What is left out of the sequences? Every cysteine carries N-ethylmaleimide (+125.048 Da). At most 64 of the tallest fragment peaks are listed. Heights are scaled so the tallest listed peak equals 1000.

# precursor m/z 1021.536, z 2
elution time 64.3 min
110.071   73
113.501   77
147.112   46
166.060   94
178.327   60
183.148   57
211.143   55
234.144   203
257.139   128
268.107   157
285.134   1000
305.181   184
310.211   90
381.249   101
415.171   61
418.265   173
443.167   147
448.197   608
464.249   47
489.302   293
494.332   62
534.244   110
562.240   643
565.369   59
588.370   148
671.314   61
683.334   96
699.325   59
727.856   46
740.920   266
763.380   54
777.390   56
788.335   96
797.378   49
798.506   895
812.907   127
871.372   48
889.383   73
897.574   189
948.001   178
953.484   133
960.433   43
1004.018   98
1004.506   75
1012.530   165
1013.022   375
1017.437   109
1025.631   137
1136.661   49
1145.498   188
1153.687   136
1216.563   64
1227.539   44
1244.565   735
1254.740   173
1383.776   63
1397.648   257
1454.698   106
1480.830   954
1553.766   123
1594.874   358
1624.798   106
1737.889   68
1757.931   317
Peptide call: FHYNPETQQVPIVALASK
How sure: confident
Elemental formula: C94H144N24O27; Theoretical neutral mass: 2041.0633 Da; Cleavages seen: 17 of 17; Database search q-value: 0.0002; Measured neutral mass: 2041.057 Da; Order not fixed by the main ion series: none
Matched peaks:
110.07 imm H
147.11 y1
183.15 internal PI-28
211.14 internal PI
234.14 y2
257.14 a2
285.13 b2
305.18 y3
310.21 internal VPI
381.25 internal PIVA
415.17 internal HYN
418.27 y4
448.20 b3
489.30 y5
494.33 internal PIVAL
534.24 a4
562.24 b4
565.37 internal PIVALA
588.37 y6
671.31 b11(2+)
683.33 internal PETQQV
727.86 b12(2+)
740.92 y14(2+)
777.39 b13(2+)
788.34 b6
798.51 y8
812.91 b14(2+)
871.37 b7-18
889.38 b7
897.57 y9
948.00 y17(2+)
1012.53 p-18(2+)
1013.02 p-17(2+)
1017.44 b8
1025.63 y10
1136.66 y11-17
1145.50 b9
1153.69 y11
1216.56 a10
1227.54 b10-17
1244.57 b10
1254.74 y12
1383.78 y13
1454.70 b12
1480.83 y14
1553.77 b13
1594.87 y15
1624.80 b14
1737.89 b15
1757.93 y16

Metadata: The study covers Yarrowia lipolytica and Rhodotorula toruloides. Conditions of this sample: strain: IFO0880; material: cells; method: label-free data-dependent acquisition, Orbitrap Fusion Lumos. Protease used: trypsin. MS/MS fragmentation: HCD.